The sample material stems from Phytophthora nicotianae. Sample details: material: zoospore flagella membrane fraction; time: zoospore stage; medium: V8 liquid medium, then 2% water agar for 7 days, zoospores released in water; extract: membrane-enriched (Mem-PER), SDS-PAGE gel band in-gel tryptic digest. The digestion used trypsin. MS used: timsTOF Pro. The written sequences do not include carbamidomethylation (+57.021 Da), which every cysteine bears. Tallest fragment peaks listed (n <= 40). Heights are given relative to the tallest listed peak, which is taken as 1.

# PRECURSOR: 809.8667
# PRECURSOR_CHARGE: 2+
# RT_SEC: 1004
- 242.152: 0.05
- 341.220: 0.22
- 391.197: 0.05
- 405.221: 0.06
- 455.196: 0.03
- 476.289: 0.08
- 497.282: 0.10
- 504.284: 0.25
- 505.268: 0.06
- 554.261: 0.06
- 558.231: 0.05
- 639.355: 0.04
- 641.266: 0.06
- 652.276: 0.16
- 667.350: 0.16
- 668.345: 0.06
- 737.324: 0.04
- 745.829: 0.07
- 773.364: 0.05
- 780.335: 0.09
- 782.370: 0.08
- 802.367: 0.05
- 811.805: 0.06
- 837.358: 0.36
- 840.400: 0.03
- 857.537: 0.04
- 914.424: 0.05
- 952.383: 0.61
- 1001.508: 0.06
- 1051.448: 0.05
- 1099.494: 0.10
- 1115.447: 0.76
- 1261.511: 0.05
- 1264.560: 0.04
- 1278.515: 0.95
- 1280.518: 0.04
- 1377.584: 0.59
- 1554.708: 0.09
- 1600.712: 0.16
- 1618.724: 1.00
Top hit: GAIVYYDGQM(+15.99)NDTR - very high
PTMs: oxidation on M10; Chemical formula: C68H103N19O25S; Theoretical neutral mass: 1617.7093 Da; Intensity explained: 83%; Bonds covered: 9 of 13; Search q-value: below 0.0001; Taxon: Phytophthora nicotianae
Annotation:
242.152 → b(3)
341.220 → b(4)
391.197 → y(3)
476.289 → a(5)
504.284 → b(5)
558.231 → y(9)++
639.355 → a(6)
652.276 → y(5)
667.350 → b(6)
737.324 → y(12)-NH3++
745.829 → y(12)++
773.364 → y(7)-CH4SO
780.335 → y(6)
782.370 → b(7)
837.358 → y(7)
952.383 → y(8)
1051.448 → y(9)-CH4SO
1115.447 → y(9)
1278.515 → y(10)
1377.584 → y(11)
1618.724 → p